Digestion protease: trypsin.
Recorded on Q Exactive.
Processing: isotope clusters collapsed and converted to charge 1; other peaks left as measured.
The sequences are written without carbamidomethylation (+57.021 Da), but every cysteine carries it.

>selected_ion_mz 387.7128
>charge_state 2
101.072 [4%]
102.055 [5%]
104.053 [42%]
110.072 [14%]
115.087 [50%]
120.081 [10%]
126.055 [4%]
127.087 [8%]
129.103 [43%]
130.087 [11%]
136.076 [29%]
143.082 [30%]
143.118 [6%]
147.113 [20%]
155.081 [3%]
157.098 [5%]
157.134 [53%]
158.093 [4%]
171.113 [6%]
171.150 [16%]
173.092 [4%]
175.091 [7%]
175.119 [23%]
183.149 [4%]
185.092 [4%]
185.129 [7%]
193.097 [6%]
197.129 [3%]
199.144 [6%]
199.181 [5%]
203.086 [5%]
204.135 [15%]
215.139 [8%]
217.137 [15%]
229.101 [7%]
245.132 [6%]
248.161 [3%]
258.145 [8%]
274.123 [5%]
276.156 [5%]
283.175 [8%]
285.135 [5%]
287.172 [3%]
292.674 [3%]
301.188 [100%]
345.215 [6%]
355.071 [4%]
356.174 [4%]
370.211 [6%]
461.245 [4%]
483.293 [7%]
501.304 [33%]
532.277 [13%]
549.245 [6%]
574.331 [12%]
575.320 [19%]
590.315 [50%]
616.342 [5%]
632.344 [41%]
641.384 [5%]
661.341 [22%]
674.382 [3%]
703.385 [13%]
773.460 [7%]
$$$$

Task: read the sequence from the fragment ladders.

Precursor neutral mass is 773.411 Da (m/z 387.7128, charge state 2+).

y ladder, read from the C-terminal end, beginning with water plus a proton (19.018):
y1 147.113: +128.095 = K
y2 204.135: +57.022 = G
y3 301.188: +97.053 = P
y5 501.304: +200.116 = perhaps L/I + S, or T + V (order unknown)
y6 632.344: +131.040 = M
y7 703.385: +71.041 = A
Taking the last y ion from MH+ leaves 71.03 = A

Reading from the N-terminal end, the b series starts at a proton (1.007):
b2 143.082: +142.075 = perhaps A + A
b3 274.123: +131.041 = M

The steps fix AAM[200.116]PGK, where a mass stands for residues that they leave open.

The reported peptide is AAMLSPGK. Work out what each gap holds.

200.116: LS, 200.116 by calculation
Whole peptide: calculated 773.411 Da, measured 773.411.

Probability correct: 99%
Fragment assignments:
104.053 → imm M
115.087 → a2
127.087 → internal PG-CO
129.103 → y1-H2O
130.087 → y1-NH3
143.082 → b2
147.113 → y1
155.081 → internal PG
157.098 → internal SP-CO
175.091 → internal AM-CO
185.092 → internal SP
203.086 → internal AM
204.135 → y2
217.137 → internal ML-CO
245.132 → internal ML
274.123 → b3
283.175 → y3-H2O
301.188 → y3
370.211 → y4-H2O
483.293 → y5-H2O
501.304 → y5
632.344 → y6
703.385 → y7